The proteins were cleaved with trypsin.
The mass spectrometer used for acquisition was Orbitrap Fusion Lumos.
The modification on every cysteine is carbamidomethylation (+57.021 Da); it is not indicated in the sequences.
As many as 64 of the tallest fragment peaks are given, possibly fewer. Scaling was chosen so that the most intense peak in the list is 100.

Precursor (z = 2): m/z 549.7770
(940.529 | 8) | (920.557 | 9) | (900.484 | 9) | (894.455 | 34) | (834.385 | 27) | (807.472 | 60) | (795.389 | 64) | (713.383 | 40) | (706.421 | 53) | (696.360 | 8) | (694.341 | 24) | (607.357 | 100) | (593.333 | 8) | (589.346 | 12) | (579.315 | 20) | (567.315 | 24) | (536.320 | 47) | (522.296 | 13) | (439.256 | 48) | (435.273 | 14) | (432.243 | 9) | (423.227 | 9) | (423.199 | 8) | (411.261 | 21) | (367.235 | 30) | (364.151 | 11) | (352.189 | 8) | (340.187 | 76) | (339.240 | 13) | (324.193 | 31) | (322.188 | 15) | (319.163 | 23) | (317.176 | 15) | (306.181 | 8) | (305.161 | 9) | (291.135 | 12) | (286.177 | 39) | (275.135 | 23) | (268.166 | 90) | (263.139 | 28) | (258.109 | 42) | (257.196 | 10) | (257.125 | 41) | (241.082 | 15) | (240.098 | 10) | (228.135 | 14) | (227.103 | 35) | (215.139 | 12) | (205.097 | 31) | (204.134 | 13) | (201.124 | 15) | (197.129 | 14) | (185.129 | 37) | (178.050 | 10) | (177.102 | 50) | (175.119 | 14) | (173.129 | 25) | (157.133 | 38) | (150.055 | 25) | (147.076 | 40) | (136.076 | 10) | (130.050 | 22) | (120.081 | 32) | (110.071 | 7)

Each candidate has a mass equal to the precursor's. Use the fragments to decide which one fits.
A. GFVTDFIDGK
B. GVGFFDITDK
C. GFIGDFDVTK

GFVTDFIDGK, candidate A. Matching b and y ions: 8 for A, 0 for B and 3 for C.

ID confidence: 99%
Fragment ions:
mz,ion
204.134,y2
319.163,y3
432.243,y4
579.315,y5
694.341,y6
795.389,y7
894.455,y8
205.097,b2
177.102,a2
120.081,F immonium